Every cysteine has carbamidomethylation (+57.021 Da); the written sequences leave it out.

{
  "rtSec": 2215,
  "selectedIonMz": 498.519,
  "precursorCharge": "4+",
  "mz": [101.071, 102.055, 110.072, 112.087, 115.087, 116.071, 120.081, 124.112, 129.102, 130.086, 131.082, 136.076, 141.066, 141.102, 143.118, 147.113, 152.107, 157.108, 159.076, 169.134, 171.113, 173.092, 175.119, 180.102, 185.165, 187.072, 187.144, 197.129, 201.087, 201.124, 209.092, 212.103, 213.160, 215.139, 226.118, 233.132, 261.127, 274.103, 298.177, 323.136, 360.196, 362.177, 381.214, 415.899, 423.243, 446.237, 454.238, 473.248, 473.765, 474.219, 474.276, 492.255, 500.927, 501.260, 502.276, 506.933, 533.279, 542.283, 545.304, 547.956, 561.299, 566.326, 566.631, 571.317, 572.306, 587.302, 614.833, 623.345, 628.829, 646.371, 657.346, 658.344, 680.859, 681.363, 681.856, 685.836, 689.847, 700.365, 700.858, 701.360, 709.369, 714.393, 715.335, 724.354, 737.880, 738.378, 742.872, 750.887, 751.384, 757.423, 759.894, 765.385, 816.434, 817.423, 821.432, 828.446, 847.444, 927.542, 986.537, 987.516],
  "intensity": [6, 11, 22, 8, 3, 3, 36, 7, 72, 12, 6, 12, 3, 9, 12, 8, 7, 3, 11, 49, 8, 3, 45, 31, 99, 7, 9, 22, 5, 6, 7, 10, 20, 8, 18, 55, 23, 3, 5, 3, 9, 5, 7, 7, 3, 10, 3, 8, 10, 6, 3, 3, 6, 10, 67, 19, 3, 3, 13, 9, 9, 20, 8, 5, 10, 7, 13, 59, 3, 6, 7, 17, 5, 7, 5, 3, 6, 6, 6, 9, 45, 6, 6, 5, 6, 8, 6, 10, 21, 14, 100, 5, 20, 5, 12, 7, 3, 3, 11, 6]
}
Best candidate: VIM[Oxidation]ITGDNKGTAVAICRR
Match probability: 99%
PTMs: oxidation on M3
Chemical formula: C82H147N27O26S2
Matched intensity: 60%
Backbone bonds with an ion: 11 of 17
Order taken from the database: V1-I2, A12-R17
Fragment matches:
- 759.894: y(14)(2+)
- 185.165: a(2)
- 502.276: y(9)(2+)
- 623.345: y(11)(2+)
- 233.132: internal-IM[Oxidation]-CO
- 175.119: y(1)
- 709.369: y(13)(2+)
- 261.127: internal-IM[Oxidation]
- 197.129: internal-IT-H2O
- 751.384: y(14)-NH3(2+)
- 566.326: y(10)(2+)
- 213.160: b(2)
- 816.434: y(15)(2+)
- 506.933: y(14)(3+)
- 658.344: y(5)-NH3
- 614.833: y(11)-NH3(2+)
- 143.118: internal-AV-CO
- 159.076: internal-TG
- 501.260: internal-AICR
- 473.765: y(8)(2+)
- 750.887: y(14)-H2O(2+)
- 187.144: internal-IT-CO
- 360.196: b(3)
- 701.360: y(13)-NH3(2+) 13C
- 171.113: internal-AV
- 473.248: y(13)(3+)
- 112.087: immonium R-NH3
- 215.139: internal-IT
- 415.899: y(11)(3+)
- 828.446: y(7)-NH3
- 587.302: y(4)-NH3
- 681.363: y(12)(2+) 13C
- 700.858: y(13)-NH3(2+)
- 700.365: y(13)-H2O(2+)
- 131.082: internal-TG-CO
- 474.219: y(3)-NH3
- 362.177: internal-M[Oxidation]IT
- 680.859: y(12)(2+)
- 157.108: y(1)-H2O
- 423.243: y(7)(2+)
- 141.066: internal-TG-H2O
- 173.092: internal-TA
- 274.103: internal-TGD
- 454.238: y(12)(3+)

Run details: The analysed material came from Homo sapiens. Sample details: material: primary fibroblasts; treatment: untreated control; extract: cytoplasmic fraction; method: LC-MS/MS data-dependent, Q Exactive, label-free. Peptides were produced with trypsin as the protease. Fragmentation technique: HCD.